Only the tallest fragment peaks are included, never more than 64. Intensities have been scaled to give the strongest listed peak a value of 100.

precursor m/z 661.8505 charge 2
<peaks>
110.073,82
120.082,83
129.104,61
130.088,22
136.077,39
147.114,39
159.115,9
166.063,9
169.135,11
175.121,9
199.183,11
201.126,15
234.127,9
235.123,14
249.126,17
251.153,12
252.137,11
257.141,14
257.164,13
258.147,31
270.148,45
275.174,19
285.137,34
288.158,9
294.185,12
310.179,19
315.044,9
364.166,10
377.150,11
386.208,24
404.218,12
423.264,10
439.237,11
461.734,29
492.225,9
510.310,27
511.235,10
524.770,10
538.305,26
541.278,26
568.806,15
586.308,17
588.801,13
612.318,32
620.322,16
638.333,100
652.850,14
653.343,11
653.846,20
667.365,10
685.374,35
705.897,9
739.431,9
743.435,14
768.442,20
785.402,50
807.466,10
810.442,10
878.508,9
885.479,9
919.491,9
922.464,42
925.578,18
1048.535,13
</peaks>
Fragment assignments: 147.114 [y1+ +K], 275.174 [y2+ +Q], 404.218 [y3+ +E], 541.278 [y4+ +H], 638.333 [y5+ +P], 785.402 [y6+ +F], 922.464 [y7+ +H], 461.734 [y7++], 568.806 [y9++ +TL], 612.318 [y10++ +S], 288.158 [b3+ +VST], 538.305 [b5+ +LH], 685.374 [b6+ +F], 919.491 [b8+ +PH], 1048.535 [b9+ +E], 524.770 [b9++], 588.801 [b10++ +Q], 129.104 [y1-H2O+], 130.088 [y1-NH3+], 257.164 [y2-H2O+], 258.147 [y2-NH3+], 386.208 [y3-H2O+], 620.322 [y5-H2O+], 270.148 [b3-H2O+], 667.365 [b6-H2O+], 159.115 [a2+], 510.310 [a5+], 652.850 [precursor-H2O++], 653.343 [precursor-NH3++], 235.123 [PH internal], 251.153 [LH internal], 257.141 [HF-CO internal], 285.137 [HF internal], 364.166 [PHE internal], 439.237 [STLH internal], 492.225 [PHEQ internal], 511.235 [FPHE internal], 110.073 [imm(H)], 120.082 [imm(F)]
Putative peptide: VSTLHFPHEQK - 0.99
Modifications: none
Chemical formula: C60H91N17O17
Calculated mass: 1321.6779 Da
Mass error: +6.5 ppm
Explained intensity: 76%
Cleavages seen: 10 of 10
Taxon: Homo sapiens
Measured neutral mass: 1321.686 Da
Order not fixed by the main ion series: none

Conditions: The origin of the sample is Homo sapiens. Precursors were fragmented using HCD.